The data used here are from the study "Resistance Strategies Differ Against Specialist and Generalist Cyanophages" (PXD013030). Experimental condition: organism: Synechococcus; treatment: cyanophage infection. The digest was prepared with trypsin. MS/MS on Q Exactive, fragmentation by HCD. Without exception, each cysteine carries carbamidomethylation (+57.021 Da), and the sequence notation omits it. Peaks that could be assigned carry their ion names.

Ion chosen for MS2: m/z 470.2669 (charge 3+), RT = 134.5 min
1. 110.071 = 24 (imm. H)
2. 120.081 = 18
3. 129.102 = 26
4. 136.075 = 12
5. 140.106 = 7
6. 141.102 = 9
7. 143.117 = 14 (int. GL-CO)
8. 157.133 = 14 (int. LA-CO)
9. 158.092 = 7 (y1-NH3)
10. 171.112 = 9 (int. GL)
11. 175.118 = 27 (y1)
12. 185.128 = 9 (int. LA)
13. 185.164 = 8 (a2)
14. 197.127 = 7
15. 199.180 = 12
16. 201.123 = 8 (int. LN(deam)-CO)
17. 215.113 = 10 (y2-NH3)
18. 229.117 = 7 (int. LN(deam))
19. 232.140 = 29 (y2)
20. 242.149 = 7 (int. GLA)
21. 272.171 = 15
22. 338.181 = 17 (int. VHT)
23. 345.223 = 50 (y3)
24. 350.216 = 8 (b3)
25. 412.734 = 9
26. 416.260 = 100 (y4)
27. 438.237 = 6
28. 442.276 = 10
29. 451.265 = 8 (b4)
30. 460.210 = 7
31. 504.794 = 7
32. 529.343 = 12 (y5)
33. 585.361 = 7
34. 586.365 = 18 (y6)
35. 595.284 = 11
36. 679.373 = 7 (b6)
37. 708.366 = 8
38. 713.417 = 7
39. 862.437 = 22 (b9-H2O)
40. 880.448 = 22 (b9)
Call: LVHTLN(deam)GSGLAIGR (98%)
Modifications: deamidation on N6 | Molecular formula: C61H105N19O19 | Monoisotopic mass: 1407.7834 Da | Error: -3.2 ppm | Intensity explained: 71% | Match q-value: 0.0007 | Order not shown by the fragments: L1-H3, L5-N6, G7-S8